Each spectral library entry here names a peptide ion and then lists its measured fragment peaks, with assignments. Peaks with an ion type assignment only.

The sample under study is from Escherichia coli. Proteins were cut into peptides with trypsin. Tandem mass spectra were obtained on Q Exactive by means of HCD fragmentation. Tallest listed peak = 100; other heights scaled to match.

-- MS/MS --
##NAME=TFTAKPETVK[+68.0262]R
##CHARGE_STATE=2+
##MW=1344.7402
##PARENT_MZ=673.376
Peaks
120.081,5 [imm F] 175.119,9 [y(1)] 221.128,32 [a(2)] 249.123,22 [b(2)]
283.177,2 [internal-TAK-H2O] 301.187,3 [internal-TAK] 332.160,18 [b(3)-H2O] 350.170,13 [b(3)]
354.215,1 [y(2)-NH3] 399.231,4 [y(6)++] 403.197,10 [b(4)-H2O] 421.210,3 [b(4)]
463.277,10 [y(7)++] 498.799,1 [y(8)++] 549.318,7 [y(9)++] 571.357,7 [y(4)]
622.850,1 [y(10)++] 664.368,3 [p-H2O++] 700.399,3 [y(5)] 779.441,1 [y(6)-H2O]
780.420,4 [y(6)-NH3] 797.451,100 [y(6)] 925.546,10 [y(7)] 996.585,11 [y(8)]
1097.627,10 [y(9)]
Posterior probability: 99%

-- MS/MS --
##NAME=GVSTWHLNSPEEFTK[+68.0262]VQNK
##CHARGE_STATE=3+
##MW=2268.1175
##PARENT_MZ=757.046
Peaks
101.071,8 [imm Q] 102.055,10 [imm E] 110.072,25 [imm H] 120.081,35 [imm F]
129.103,100 [a(2)] 130.086,11 [y(1)-NH3] 147.113,18 [y(1)] 157.097,22 [b(2)]
159.092,6 [imm W] 185.092,6 [internal-SP] 199.108,14 [internal-PE-CO] 209.092,4 [internal-PE-H2O]
226.119,8 [b(3)-H2O] 227.102,17 [internal-PE] 228.134,7 [internal-LN] 243.109,5 [internal-QN]
244.129,8 [b(3)] 249.125,4 [internal-FT] 251.152,6 [internal-HL] 261.156,26 [y(2)]
268.202,6 [internal-K[+68.0262]V-CO] 296.198,5 [internal-K[+68.0262]V] 298.178,10 [internal-TK[+68.0262]] 324.145,4 [internal-WH]
356.146,14 [internal-PEE] 371.204,14 [y(3)-H2O] 372.188,19 [y(3)-NH3] 389.214,18 [y(3)]
393.229,4 [y(6)++] 424.254,4 [internal-K[+68.0262]VQ] 427.235,5 [internal-FTK[+68.0262]-H2O] 445.246,5 [internal-FTK[+68.0262]]
488.284,26 [y(4)] 512.222,7 [internal-STWH] 635.322,4 [y(10)-H2O++] 644.334,4 [y(10)++]
644.833,4 [y(10)++ M+1] 668.310,6 [b(6)] 684.407,20 [y(5)] 781.397,11 [b(7)]
785.454,27 [y(6)] 895.445,6 [b(8)] 932.524,15 [y(7)] 964.458,9 [b(9)-H2O]
982.478,16 [b(9)] 1044.524,4 [y(8)-NH3] 1061.566,11 [y(8)] 1190.590,5 [y(9)]
1208.564,5 [b(11)] 1287.642,5 [y(10)] 1337.615,7 [b(12)]
Posterior probability: 99%

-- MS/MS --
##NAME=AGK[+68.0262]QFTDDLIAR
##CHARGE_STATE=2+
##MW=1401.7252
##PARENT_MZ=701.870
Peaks
101.071,9 [a(2)] 120.081,9 [imm F] 129.066,3 [b(2)] 158.093,3 [y(1)-NH3]
175.119,63 [y(1)] 246.156,21 [y(2)] 325.187,100 [b(3)] 342.213,12 [y(3)-NH3]
359.240,10 [y(3)] 382.209,6 [internal-GK[+68.0262]Q] 453.248,3 [b(4)] 472.322,20 [y(4)]
530.775,7 [y(9)-H2O++] 587.350,20 [y(5)] 803.423,46 [y(7)] 932.482,3 [y(8)-H2O]
950.494,76 [y(8)] 1060.547,12 [y(9)-H2O] 1061.531,30 [y(9)-NH3] 1078.555,39 [y(9)]
Posterior probability: 99%